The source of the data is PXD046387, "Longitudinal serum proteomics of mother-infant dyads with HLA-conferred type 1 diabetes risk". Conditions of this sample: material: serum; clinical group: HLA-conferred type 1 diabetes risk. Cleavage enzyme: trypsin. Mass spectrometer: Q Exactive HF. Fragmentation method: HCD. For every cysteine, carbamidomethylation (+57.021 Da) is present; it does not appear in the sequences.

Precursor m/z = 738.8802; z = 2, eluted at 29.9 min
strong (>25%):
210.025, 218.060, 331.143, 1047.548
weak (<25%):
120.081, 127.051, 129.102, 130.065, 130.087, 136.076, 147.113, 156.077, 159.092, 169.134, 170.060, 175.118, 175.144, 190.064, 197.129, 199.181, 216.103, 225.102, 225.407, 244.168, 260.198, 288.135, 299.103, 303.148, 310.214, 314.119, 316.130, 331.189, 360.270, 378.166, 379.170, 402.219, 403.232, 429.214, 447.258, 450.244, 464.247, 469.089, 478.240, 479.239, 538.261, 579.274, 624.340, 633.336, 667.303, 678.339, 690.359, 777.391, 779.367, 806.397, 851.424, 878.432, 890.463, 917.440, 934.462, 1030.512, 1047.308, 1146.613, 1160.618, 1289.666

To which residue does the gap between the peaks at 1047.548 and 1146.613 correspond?
The two peaks differ by 99.065; this matches valine (V), residue mass 99.068.

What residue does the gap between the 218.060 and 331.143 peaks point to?
Gap 113.083: leucine or isoleucine (L/I), residue mass 113.084.

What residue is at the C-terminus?
Lysine, K.

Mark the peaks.
147.113 -> y1+; 538.261 -> y4+; 667.303 -> y5+; 851.424 -> y7+; 1047.548 -> y9+; 1146.613 -> y10+; 218.060 -> b2+; 331.143 -> b3+; 129.102 -> y1-H2O+; 130.087 -> y1-NH3+; 1030.512 -> y9-NH3+; 190.064 -> a2+; 303.148 -> a3+; 169.134 -> int(VP-CO); 197.129 -> int(VP); 310.214 -> int(LVP); 136.076 -> immonium Y

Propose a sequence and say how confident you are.
1) CGLVPVLAENYNK [probable, 95%]
Likely also present: WELLQQVDTSTR, 2+, precursor 738.38. Ions: 175.118 -> y1+; 316.130 -> b2+; 429.214 -> b3+; 464.247 -> y4+; 579.274 -> y5+; 678.339 -> y6+; 806.397 -> y7+; 934.462 -> y8+; 1289.666 -> y11+